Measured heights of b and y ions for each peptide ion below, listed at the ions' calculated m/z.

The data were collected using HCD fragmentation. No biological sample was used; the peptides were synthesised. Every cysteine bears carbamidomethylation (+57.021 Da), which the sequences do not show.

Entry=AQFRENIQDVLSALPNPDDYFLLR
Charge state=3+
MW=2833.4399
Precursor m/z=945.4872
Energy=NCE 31
# mz	I(rel)	label
175.119	147	y1+
401.287	33	y3+
519.766	61	y8++
551.767	343	b9++
601.302	227	b10++
625.314	169	y10++
657.844	61	b11++
701.360	99	b12++
711.419	127	y5+
826.446	96	y6+
859.442	41	b7+
924.481	59	y16++
941.473	46	y7+
987.501	61	b8+
1038.526	305	y8+
1102.528	139	b9+
1152.568	83	y9+
1201.596	110	b10+
1249.621	1000	y10+
1362.705	72	y11+
1472.749	91	b13+
1520.774	65	y13+
1585.833	125	b14+
//

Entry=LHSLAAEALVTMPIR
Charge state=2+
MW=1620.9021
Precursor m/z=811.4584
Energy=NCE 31
# mz	I(rel)	label
175.119	52	y1+
251.150	922	b2+
338.182	314	b3+
385.256	95	y3+
415.252	12	y7++
451.266	44	b4+
516.296	57	y4+
522.303	116	b5+
593.341	69	b6+
617.344	116	y5+
716.412	130	y6+
722.383	56	b7+
754.916	196	y14++
793.420	83	b8+
829.496	137	y7+
900.534	247	y8+
906.504	48	b9+
1005.573	19	b10+
1029.576	249	y9+
1100.613	452	y10+
1106.620	13	b11+
1171.650	480	y11+
1284.734	355	y12+
1371.766	1000	y13+
1508.825	6	y14+
//

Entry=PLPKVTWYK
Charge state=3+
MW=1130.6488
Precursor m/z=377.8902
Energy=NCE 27
# mz	I(rel)	label
147.113	131	y1+
211.144	238	b2+
218.650	26	b4++
248.631	3	y3++
268.184	53	b5++
299.155	22	y4++
308.197	8	b3+
310.176	206	y2+
318.708	8	b6++
348.689	9	y5++
411.747	4	b7++
412.737	92	y6++
436.292	13	b4+
461.263	1000	y7++
496.255	131	y3+
517.805	134	y8++
535.360	9	b5+
597.303	247	y4+
636.408	6	b6+
696.372	275	y5+
822.487	9	b7+
824.466	136	y6+
921.519	26	y7+
//

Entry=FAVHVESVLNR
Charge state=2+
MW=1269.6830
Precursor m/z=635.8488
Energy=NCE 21
# mz	I(rel)	label
175.119	96	y1+
219.113	83	b2+
402.246	94	y3+
455.240	313	b4+
477.262	1000	y8++
526.796	429	y9++
554.309	312	b5+
588.346	86	y5+
683.351	91	b6+
717.389	369	y6+
816.457	465	y7+
953.516	235	y8+
//

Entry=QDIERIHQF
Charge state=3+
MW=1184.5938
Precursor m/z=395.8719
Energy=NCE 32
# mz	I(rel)	label
166.086	1000	y1+
294.145	295	y2+
350.698	85	y5++
415.219	304	y6++
431.204	91	y3+
446.735	283	b7++
529.275	87	y8++
642.321	85	b5+
700.389	99	y5+
829.432	178	y6+
//

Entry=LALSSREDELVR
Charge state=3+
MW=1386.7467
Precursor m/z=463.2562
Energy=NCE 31
# mz	I(rel)	label
175.119	112	y1+
185.128	136	b2+
387.271	35	y3+
502.262	68	y8++
516.314	80	y4+
545.778	429	y9++
602.320	1000	y10++
631.341	19	y5+
637.839	734	y11++
760.384	33	y6+
1001.490	34	b9+
//

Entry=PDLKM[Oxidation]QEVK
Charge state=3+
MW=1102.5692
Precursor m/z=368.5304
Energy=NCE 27
# mz	I(rel)	label
147.113	941	y1+
213.087	725	b2+
227.637	51	b4++
246.181	935	y2+
252.145	14	y4++
301.154	24	b5++
325.663	32	y5++
326.171	268	b3+
365.184	96	b6++
375.224	107	y3+
389.710	474	y6++
429.705	255	b7++
446.252	747	y7++
479.239	64	b8++
503.282	273	y4+
503.766	1000	y8++
601.301	33	b5+
650.318	409	y5+
729.360	24	b6+
778.413	200	y6+
858.403	55	b7+
//

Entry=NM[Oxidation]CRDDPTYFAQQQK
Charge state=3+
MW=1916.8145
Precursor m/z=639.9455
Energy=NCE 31
# mz	I(rel)	label
147.113	256	y1+
262.086	142	b2+
275.171	117	y2+
375.201	47	y6++
403.230	143	y3+
404.639	290	b6++
453.166	80	b7++
456.732	23	y7++
503.689	174	b8++
531.289	241	y4+
555.783	46	y9++
585.221	50	b9++
602.326	949	y5+
613.296	49	y10++
658.755	19	b10++
693.244	46	b5+
748.860	21	y12++
749.394	1000	y6+
808.271	603	b6+
828.875	79	y13++
905.324	25	b7+
912.457	439	y7+
1006.372	251	b8+
1013.505	101	y8+
1110.558	98	y9+
1169.435	91	b9+
//

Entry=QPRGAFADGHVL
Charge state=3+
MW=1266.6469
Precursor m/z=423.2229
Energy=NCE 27
# mz	I(rel)	label
132.102	559	y1+
231.170	234	y2+
255.643	87	b5++
368.229	168	y3+
422.209	409	b8++
425.251	308	y4+
540.278	1000	y5+
568.783	164	b11++
570.301	226	y11++
611.315	793	y6+
657.347	124	b6+
758.383	80	y7+
900.432	70	b9+
//

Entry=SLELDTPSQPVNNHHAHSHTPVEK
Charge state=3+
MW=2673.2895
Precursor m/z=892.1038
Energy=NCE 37
# mz	I(rel)	label
147.113	86	y1+
201.123	1000	b2+
276.155	208	y2+
330.166	562	b3+
375.224	57	y3+
443.250	74	b4+
472.277	760	y4+
573.324	151	y5+
797.415	119	y7+
835.400	76	b15++
843.409	129	b8+
852.422	281	y15++
934.474	138	y8+
1005.511	88	y9+
1008.493	203	y18++
1142.570	120	y10+
1703.836	103	y15+
//

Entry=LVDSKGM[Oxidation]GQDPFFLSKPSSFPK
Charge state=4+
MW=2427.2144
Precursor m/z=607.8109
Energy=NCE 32
# mz	I(rel)	label
147.113	271	y1+
213.160	539	b2+
244.166	772	y2+
331.679	69	y6++
395.727	67	y7++
439.243	80	y8++
461.255	63	y12+++
495.785	164	y9++
561.291	268	y15+++
569.319	284	y10++
642.853	51	y11++
662.351	821	y6+
672.008	132	y18+++
691.379	748	y12++
701.019	275	y19+++
739.361	1000	y20+++
748.893	89	y13++
772.384	349	y21+++
790.446	155	y7+
841.433	201	y15++
877.478	401	y8+
943.461	141	y17++
990.562	211	y9+
1137.630	150	y10+
//